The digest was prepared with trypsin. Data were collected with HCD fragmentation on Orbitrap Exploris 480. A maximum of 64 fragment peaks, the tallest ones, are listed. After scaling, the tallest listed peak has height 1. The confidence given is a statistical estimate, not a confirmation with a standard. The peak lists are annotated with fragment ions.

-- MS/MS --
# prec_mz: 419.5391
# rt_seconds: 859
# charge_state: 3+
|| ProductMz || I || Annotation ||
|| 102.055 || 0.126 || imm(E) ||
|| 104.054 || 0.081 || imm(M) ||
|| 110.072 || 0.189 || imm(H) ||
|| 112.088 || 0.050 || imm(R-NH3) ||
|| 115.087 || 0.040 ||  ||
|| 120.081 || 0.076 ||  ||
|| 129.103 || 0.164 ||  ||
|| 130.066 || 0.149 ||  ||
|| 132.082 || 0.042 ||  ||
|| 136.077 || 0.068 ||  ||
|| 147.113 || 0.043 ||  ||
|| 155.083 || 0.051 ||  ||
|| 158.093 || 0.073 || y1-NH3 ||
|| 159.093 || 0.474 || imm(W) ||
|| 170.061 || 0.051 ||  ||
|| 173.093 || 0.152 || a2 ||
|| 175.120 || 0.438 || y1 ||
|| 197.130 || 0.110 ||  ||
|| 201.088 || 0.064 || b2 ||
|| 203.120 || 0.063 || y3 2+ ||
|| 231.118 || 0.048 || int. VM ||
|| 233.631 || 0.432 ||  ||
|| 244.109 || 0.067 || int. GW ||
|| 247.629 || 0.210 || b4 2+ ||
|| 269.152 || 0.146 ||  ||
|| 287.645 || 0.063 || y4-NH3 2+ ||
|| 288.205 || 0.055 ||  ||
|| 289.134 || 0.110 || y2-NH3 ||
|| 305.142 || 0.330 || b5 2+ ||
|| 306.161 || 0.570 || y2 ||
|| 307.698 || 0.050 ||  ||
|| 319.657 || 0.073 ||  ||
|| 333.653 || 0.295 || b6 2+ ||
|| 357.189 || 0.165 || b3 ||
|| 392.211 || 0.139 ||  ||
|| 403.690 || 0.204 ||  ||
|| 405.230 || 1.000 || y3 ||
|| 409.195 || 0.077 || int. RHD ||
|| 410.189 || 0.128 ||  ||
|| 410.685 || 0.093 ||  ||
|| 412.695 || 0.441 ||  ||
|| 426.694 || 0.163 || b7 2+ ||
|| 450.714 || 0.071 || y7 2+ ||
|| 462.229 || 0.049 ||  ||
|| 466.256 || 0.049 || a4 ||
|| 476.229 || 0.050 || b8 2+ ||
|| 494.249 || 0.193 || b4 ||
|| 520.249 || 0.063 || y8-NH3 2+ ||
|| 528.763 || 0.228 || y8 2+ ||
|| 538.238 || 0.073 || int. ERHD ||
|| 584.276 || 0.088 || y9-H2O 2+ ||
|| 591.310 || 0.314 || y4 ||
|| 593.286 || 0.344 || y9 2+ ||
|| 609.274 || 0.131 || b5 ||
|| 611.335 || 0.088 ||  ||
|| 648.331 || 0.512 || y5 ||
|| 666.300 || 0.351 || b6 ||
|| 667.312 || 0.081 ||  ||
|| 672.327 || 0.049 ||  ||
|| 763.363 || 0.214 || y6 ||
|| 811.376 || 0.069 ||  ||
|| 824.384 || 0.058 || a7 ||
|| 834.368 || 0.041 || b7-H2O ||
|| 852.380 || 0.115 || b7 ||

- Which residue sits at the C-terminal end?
  Arginine (R)

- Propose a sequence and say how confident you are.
    AERHDGWVMR (confident)

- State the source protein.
  Glycosyltransferase 2-like domain-containing protein (C3Y92_19480, A0A4V0YRC3, Solidesulfovibrio carbinolicus), residues 130 to 139.

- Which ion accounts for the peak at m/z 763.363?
  The annotation at m/z 763.363 is y6, which stands for the last 6 residues (DGWVMR), charge 1+.